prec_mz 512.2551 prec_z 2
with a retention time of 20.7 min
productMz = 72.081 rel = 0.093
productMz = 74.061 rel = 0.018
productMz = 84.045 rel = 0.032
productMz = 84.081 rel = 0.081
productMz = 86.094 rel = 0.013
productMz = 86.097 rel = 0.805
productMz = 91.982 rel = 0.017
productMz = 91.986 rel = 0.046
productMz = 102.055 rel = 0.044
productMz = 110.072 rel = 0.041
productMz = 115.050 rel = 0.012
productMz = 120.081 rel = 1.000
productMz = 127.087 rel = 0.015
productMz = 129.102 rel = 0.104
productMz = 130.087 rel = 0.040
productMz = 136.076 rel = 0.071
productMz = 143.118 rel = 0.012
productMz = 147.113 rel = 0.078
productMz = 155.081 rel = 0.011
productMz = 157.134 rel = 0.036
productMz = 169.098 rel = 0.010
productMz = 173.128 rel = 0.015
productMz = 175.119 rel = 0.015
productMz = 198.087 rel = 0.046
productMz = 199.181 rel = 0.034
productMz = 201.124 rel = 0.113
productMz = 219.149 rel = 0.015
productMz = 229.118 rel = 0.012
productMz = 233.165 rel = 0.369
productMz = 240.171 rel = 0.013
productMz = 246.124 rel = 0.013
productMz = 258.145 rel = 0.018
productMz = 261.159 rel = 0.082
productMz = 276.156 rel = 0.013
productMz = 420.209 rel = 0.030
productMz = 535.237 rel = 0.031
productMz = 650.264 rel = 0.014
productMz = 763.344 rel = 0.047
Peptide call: FLLDDGSEK, confident
Formula: C45H70N10O17
Precursor error: +3.5 ppm
Matched intensity: 84%
Backbone bonds with an ion: 6 of 8
Precursor neutral mass: 1022.496 Da
Matched peaks: 84.045 [immonium E-H2O]; 84.081 [immonium K-NH3]; 86.097 [immonium L/I]; 102.055 [immonium E]; 120.081 [immonium F]; 129.102 [y1-H2O]; 130.087 [y1-NH3]; 147.113 [y1]; 201.124 [int(LD-CO)]; 229.118 [int(LD)]; 233.165 [a2]; 258.145 [y2-H2O]; 261.159 [b2]; 276.156 [y2]; 420.209 [y4]; 535.237 [y5]; 650.264 [y6]; 763.344 [y7]

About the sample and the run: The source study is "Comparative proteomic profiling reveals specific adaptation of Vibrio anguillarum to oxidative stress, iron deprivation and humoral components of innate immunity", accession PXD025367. Biological source: Vibrio anguillarum. Peptides were produced with trypsin as the protease. Setup: Q Exactive, HCD.